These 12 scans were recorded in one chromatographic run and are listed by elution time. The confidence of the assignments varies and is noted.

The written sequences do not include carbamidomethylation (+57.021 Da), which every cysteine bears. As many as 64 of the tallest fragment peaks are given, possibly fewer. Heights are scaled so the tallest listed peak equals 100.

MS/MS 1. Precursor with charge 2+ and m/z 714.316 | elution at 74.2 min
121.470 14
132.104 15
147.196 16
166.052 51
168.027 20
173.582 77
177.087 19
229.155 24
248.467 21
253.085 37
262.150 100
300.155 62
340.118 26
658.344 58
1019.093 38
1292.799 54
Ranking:
1. IDASGVSESEISSM(ox)	85%
Mods: oxidation on M14 | Formula: C56H94N14O27S | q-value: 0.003 | Observed mass: 1426.617 Da | Cleavage: one end was not made by the enzyme | Residues the ladder does not order: I1-A3, S4-I11
Annotated peaks: y(1) (166.052), y(2) (253.085), b(3) (300.155), y(3) (340.118)

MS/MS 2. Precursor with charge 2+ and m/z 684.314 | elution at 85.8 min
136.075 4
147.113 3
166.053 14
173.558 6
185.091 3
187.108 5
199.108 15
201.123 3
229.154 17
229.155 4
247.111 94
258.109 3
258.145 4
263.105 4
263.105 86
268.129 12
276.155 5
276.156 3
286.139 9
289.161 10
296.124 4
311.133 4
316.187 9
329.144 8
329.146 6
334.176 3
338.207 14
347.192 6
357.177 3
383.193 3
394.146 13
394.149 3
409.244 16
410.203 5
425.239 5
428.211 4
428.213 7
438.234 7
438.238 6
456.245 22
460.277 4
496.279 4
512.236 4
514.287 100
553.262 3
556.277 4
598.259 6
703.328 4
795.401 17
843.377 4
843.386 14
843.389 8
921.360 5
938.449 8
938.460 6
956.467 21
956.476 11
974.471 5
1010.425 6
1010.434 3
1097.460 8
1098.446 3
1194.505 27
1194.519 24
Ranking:
1. SGTTVQEGTLMPM(ox)	60%
2. SGTTVQEGTLM(ox)PM	15%
Observed mass: 1366.613 Da
Annotated peaks (first sequence): y(1) (166.053), y(2)-CH4SO (199.108), y(2) (263.105), b(4)-H2O (329.146), int VQE (357.177), y(3) (394.146), b(5)-H2O (428.213), b(6)-H2O (556.277), b(7) (703.328), b(9)-H2O (843.386), b(10)-H2O (956.467), b(10) (974.471)

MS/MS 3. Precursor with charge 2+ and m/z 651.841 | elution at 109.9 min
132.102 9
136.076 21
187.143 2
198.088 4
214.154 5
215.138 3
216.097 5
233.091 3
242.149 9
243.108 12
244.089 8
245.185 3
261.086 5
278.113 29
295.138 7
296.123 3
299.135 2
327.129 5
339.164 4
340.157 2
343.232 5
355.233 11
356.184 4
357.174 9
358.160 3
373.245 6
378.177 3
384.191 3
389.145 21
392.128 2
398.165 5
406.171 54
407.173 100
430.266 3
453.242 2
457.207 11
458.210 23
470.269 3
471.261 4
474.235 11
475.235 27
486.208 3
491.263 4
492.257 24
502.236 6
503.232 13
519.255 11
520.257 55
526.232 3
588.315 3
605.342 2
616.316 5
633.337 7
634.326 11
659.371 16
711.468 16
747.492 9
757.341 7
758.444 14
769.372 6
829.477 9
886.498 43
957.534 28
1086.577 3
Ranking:
1. GGTEAGAVTQSPVK with an M+1 precursor	99%
Mods: none | Formula: C54H92N16O21 | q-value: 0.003 | Observed mass: 1301.667 Da (M+1 peak) | Residues the ladder does not order: G1-T3, T9-Q10, P12-K14
Annotated peaks: b(3)-H2O (198.088), b(3) (216.097), b(4)-H2O (327.129), y(3) (343.232), b(5)-H2O (398.165), y(4) (430.266), y(10)-H2O^2 (470.269), y(6) (659.371), y(7) (758.444), y(8) (829.477), y(9) (886.498), y(10) (957.534), y(11) (1086.577)

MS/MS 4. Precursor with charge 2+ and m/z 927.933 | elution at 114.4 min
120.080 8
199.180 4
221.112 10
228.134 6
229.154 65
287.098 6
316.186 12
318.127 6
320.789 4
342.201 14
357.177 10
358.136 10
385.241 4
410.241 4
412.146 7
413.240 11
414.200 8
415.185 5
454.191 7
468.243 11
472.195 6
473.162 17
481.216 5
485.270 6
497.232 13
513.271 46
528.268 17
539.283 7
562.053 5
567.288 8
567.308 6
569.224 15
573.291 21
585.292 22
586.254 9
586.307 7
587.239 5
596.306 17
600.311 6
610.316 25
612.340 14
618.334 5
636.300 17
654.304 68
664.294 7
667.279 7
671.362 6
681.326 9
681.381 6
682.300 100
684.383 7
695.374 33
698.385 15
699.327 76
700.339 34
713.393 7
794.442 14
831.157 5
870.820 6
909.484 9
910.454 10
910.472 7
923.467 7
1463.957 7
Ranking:
1. VGAEGVVTVEETNSFDTT	90%
Mods: none | Formula: C78H123N19O33 | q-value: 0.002 | Observed mass: 1853.851 Da | Cleavage: one end was not made by the enzyme | Residues the ladder does not order: V1-A3, V9-D16
Annotated peaks: immonium F (120.080), y(2) (221.112), b(3) (228.134), y(3)-H2O (318.127), b(4) (357.177), b(5) (414.200), b(6) (513.271), b(7) (612.340), b(8)-H2O (695.374), b(8) (713.393), b(9)-H2O (794.442), b(10)-H2O (923.467)

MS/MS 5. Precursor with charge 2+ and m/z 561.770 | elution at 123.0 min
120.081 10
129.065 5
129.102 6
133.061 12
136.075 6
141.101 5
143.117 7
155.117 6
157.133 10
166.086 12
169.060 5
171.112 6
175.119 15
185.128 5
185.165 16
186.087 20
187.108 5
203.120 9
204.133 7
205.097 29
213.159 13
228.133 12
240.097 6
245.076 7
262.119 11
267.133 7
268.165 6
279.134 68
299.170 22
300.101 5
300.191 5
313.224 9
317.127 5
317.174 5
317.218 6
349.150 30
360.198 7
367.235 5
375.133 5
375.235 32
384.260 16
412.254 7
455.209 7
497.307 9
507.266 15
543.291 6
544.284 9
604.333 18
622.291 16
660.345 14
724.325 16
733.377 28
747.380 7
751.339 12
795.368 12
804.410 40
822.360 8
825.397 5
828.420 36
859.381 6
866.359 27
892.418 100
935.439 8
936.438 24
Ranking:
1. ANMAEGTEIGK with an M+2 precursor	99%
Mods: none | Formula: C45H77N13O18S | Observed mass: 1121.525 Da (M+2 peak) | Residues the ladder does not order: A1-N2, G6-E8, G10-K11
Annotated peaks: y(1)-H2O (129.102), b(2)-NH3 (169.060), b(2) (186.087), y(2)-NH3 (187.108), y(2) (204.133), b(3)-NH3 (300.101), y(3)-NH3 (300.191), b(3) (317.127), y(3) (317.218), y(6) (604.333), y(7) (733.377), y(8) (804.410), y(9) (935.439), y(9) 13C (936.438)

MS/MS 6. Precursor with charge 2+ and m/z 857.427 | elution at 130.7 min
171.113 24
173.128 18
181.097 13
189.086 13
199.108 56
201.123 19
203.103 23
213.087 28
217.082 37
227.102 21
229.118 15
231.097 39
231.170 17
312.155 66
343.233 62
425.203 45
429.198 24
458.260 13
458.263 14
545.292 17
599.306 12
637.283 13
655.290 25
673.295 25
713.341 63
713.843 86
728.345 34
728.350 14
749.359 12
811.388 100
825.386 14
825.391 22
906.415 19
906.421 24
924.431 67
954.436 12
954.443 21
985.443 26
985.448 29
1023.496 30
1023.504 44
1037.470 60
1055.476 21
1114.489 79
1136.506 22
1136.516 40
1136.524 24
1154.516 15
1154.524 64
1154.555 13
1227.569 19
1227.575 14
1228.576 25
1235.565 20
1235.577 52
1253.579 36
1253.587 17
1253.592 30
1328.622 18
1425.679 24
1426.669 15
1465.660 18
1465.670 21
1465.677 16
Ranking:
1. TEPTPEPDTSVVETVL	90%
Mods: none | Formula: C74H120N16O30 | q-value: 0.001 | Observed mass: 1712.839 Da | Cleavage: one end was not made by the enzyme | Residues the ladder does not order: T1-E2, P3-T4, P5-E6, P7-V11, E13-T14, V15-L16
Annotated peaks: a(2) (203.103), b(2)-H2O (213.087), b(2) (231.097), y(2) (231.170), b(4) (429.198), b(6)-H2O (637.283), b(6) (655.290), b(11)-H2O (1136.506), b(11) (1154.524), b(12)-H2O (1235.577), b(12) (1253.587), b(14)-H2O (1465.670)

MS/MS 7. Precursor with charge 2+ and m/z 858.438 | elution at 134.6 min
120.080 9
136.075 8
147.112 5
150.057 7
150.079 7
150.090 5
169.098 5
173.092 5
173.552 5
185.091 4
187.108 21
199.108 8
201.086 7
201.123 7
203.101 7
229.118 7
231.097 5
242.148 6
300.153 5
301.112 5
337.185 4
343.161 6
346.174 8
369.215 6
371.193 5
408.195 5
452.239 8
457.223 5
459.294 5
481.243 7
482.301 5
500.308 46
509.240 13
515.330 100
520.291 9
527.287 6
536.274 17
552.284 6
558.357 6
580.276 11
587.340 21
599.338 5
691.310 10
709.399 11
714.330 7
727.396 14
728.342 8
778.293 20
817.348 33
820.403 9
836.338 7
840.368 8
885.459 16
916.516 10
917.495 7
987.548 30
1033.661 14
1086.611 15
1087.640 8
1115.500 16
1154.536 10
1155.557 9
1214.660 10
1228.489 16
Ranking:
1. EANDAQVASQLEIAQK with an M+1 precursor	85%
Mods: none | Formula: C71H119N21O28 | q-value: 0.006 | Observed mass: 1714.861 Da (M+1 peak) | Residues the ladder does not order: E1-A2, N3-A5, S9-E12, I13-Q15
Annotated peaks: y(1) (147.112), a(2) (173.092), b(2) (201.086), y(4) (459.294), y(11)-NH3^2 (599.338), y(8) (916.516), y(9) (987.548), y(10) (1086.611), y(11) (1214.660)

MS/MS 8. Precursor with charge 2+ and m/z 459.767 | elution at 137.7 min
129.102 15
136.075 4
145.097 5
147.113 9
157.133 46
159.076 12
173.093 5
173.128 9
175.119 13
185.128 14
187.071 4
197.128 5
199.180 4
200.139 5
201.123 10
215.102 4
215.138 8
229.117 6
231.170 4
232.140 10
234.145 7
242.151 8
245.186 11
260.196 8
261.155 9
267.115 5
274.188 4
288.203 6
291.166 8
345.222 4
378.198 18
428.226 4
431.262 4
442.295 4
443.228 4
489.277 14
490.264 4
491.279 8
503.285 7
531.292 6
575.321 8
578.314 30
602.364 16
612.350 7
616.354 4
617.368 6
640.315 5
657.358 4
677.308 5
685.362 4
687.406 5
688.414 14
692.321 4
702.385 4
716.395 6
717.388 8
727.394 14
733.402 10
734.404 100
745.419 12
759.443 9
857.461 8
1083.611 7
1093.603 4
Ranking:
1. AIGVSISSGK	99%
Mods: none | Formula: C39H71N11O14 | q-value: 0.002 | Observed mass: 917.519 Da | Cleavage: one end was not made by the enzyme | Residues the ladder does not order: A1-I2, S8-G9
Annotated peaks: y(1)-H2O (129.102), y(1) (147.113), a(2) (157.133), int SI-CO (173.128), b(2) (185.128), int SI (201.123), b(3) (242.151), y(3) (291.166), y(4) (378.198), y(5) (491.279), y(6) (578.314), y(8)-H2O (716.395), y(8) (734.404)

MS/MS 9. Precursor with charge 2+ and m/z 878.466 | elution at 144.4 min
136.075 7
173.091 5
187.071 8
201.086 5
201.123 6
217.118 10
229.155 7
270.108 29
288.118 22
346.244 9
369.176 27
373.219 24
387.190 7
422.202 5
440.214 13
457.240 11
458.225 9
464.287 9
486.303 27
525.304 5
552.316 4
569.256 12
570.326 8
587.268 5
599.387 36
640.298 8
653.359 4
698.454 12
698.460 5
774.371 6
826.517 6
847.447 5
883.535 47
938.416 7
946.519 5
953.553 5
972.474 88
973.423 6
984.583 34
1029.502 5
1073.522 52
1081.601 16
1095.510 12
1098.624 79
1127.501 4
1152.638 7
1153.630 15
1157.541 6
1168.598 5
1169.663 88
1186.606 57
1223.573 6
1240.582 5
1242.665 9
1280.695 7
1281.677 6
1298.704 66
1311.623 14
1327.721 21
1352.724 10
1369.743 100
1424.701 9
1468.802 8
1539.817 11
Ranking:
1. GGTQLILTPTPTSEGQR	90%
Mods: none | Formula: C74H126N22O27 | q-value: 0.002 | Observed mass: 1754.917 Da | Residues the ladder does not order: G1-L5, P9-T10, P11-R17
Annotated peaks: int TPTS (387.190), b(5)-NH3 (440.214), b(5) (457.240), b(6)-H2O (552.316), b(6) (570.326), y(7) (774.371), y(9) (972.474), y(10) (1073.522), y(11)-H2O (1168.598), y(11) (1186.606), y(12)-H2O (1281.677)

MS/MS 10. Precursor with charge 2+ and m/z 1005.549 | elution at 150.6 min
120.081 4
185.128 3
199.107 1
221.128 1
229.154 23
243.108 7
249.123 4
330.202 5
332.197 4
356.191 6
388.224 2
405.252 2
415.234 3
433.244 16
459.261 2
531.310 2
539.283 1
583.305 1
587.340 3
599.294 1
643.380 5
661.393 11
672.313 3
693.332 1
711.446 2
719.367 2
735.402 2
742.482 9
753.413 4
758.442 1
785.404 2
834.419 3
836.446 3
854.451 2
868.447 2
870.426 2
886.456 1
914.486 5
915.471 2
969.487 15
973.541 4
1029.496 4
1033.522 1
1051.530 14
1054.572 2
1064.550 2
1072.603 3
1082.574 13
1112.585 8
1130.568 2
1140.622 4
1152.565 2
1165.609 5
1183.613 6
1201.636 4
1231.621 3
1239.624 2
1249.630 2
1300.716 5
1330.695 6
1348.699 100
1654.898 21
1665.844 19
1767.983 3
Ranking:
1. NQLPGTVVEVSEGAVNGIVK	80%
Observed mass: 2009.083 Da
Annotated peaks: y(2)-NH3 (229.154), b(2) (243.108), b(3) (356.191), int PGTVVE (583.305), y(10) (973.541), y(11)-H2O (1054.572), y(11) (1072.603), y(12)-H2O (1183.613), y(12) (1201.636), y(13) (1300.716), y(17) (1654.898), y(18) (1767.983)

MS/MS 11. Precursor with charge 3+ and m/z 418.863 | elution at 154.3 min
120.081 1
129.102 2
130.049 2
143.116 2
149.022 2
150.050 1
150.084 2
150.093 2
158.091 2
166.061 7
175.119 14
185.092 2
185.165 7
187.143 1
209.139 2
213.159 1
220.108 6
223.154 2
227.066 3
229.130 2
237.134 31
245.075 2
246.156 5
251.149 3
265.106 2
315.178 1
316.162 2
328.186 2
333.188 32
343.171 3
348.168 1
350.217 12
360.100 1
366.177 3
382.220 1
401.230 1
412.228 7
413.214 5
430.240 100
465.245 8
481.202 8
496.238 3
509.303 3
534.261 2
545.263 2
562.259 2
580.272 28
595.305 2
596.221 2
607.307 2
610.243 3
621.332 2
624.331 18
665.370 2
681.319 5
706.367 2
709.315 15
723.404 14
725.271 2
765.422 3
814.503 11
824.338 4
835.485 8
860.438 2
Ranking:
1. VHIDDEDPSAR with an M+1 precursor	99%
Mods: none | Formula: C51H80N16O21 | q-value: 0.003 | Observed mass: 1253.567 Da (M+1 peak) | Residues the ladder does not order: V1-H2
Annotated peaks: y(1)-NH3 (158.091), y(1) (175.119), int PS (185.092), a(2) (209.139), int HI-CO (223.154), int DE-H2O (227.066), y(2)-NH3 (229.130), b(2) (237.134), int DE (245.075), y(2) (246.156), int HI (251.149), y(3)-H2O (315.178), y(3)-NH3 (316.162), y(3) (333.188), b(3) (350.217), int HID (366.177), y(4)-H2O (412.228), y(4)-NH3 (413.214), y(4) (430.240), b(4) (465.245), int HIDD (481.202), y(5) (545.263), b(5)-H2O (562.259), b(5) (580.272), a(6) (681.319), b(6) (709.315), b(7) (824.338)

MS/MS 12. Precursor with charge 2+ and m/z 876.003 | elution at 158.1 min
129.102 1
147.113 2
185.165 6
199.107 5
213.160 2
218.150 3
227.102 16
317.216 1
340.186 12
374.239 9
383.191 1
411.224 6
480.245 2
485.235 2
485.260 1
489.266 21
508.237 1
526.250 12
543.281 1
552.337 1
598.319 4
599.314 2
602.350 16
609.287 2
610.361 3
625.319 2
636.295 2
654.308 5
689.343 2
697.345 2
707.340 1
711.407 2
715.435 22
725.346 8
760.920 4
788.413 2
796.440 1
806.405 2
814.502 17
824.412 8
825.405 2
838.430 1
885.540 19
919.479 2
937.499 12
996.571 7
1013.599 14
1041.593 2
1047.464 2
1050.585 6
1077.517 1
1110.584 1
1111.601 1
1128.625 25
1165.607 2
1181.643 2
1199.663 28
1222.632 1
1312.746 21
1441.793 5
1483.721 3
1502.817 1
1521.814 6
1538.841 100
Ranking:
1. LVPELADQAVILN(deam)GVAK	99%
Mods: deamidation on N13 | Formula: C79H135N19O25 | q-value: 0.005 | Observed mass: 1749.991 Da | Residues the ladder does not order: L1-V2
Annotated peaks: y(1)-H2O (129.102), y(1) (147.113), a(2) (185.165), int PE-CO (199.107), b(2) (213.160), y(2) (218.150), int PE (227.102), y(3) (317.216), int PEL (340.186), y(4) (374.239), int PELA (411.224), y(5) (489.266), int PELAD (526.250), b(5) (552.337), y(6) (602.350), int PELADQ (654.308), y(7) (715.435), y(15)-H2O^2 (760.920), y(8) (814.502), y(9) (885.540), b(9)-H2O (919.479), b(9) (937.499), y(10)-NH3 (996.571), y(10) (1013.599), y(11)-NH3 (1111.601), y(11) (1128.625), y(12)-H2O (1181.643), y(12) (1199.663), y(13) (1312.746), y(14) (1441.793), y(15)-NH3 (1521.814), y(15) (1538.841)

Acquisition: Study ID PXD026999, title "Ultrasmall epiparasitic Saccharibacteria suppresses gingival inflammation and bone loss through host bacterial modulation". The sample was obtained from Schaalia odontolytica. Experimental condition: material: cell wall; medium: brain heart infusion (BHI) broth; time: 24 h growth; extract: mutanolysin-released cell wall proteins. Digestion: trypsin. Recorded on Orbitrap Fusion.